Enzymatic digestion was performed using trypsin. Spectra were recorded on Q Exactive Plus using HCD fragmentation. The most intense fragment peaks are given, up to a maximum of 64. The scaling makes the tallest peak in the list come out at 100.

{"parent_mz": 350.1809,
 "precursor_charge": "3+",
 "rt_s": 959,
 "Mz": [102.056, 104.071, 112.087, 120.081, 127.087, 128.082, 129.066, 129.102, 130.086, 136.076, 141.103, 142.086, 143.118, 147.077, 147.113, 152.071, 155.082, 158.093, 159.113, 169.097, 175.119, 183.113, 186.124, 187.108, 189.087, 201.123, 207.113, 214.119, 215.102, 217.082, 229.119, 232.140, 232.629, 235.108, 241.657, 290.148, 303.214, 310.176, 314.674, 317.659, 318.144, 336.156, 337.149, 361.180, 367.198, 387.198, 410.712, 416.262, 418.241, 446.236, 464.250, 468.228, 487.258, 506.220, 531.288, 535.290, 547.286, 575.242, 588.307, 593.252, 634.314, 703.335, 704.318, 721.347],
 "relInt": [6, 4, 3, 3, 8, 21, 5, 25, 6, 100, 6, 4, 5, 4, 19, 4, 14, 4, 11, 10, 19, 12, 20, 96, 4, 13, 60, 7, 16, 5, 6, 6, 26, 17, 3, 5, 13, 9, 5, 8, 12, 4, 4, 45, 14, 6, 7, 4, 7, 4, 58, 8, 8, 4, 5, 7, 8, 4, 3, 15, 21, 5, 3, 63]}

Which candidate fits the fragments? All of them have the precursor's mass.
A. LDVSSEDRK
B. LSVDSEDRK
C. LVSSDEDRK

It's A: LDVSSEDRK.

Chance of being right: 99%
Matched peaks: 147.113 [y1], 303.214 [y2], 418.241 [y3], 547.286 [y4], 634.314 [y5], 317.659 [y5^2+], 721.347 [y6], 361.180 [y6^2+], 410.712 [y7^2+], 468.228 [y8^2+], 229.119 [b2], 129.102 [y1-18], 130.086 [y1-17], 703.335 [y6-18], 704.318 [y6-17], 310.176 [b3-18], 201.123 [a2], 102.056 [Imm-E], 112.087 [Imm-R-17]